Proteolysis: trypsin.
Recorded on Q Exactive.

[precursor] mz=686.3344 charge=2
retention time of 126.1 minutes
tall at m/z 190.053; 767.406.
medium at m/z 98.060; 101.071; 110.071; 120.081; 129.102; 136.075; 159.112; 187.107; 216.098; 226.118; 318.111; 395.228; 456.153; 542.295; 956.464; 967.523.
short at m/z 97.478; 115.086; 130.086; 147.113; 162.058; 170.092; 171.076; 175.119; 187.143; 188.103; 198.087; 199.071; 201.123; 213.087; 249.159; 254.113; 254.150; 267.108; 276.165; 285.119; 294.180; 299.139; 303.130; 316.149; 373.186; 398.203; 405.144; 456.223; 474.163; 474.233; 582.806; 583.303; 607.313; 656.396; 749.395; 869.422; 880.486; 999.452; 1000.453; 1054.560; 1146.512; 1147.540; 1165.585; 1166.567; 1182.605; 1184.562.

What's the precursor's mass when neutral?
(m/z − 1.00728) × 2 = 1370.654 Da.

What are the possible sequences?
1. [Acetyl]-M[Oxidation]QSSLPQFTFK, 0.99

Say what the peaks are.
101.07 is immonium Q, 120.08 is immonium F, 129.10 is y1-H2O, 130.09 is y1-NH3, 147.11 is y1, 162.06 is a1, 188.10 is internal QS-CO, 190.05 is b1, 198.09 is internal QS-H2O, 201.12 is internal SL, 216.10 is internal QS, 226.12 is internal PQ, 254.11 is b2-CH4SO, 285.12 is internal QSS-H2O, 294.18 is y2, 303.13 is internal QSS, 318.11 is b2, 373.19 is internal PQF, 395.23 is y3, 405.14 is b3, 474.16 is b4-H2O, 474.23 is internal PQFT, 542.30 is y4, 582.81 is y10-H2O++, 583.30 is y10-H2O++ 13C, 749.40 is y6-H2O, 767.41 is y6, 880.49 is y7, 967.52 is y8, 1054.56 is y9, 1165.59 is y10-NH3, 1182.61 is y10

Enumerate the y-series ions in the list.
y1, y2, y3, y4, y6, y7, y8, y9 and y10.

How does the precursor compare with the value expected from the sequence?
m/z calculated: 686.3343. Resulting error: +0.2 ppm.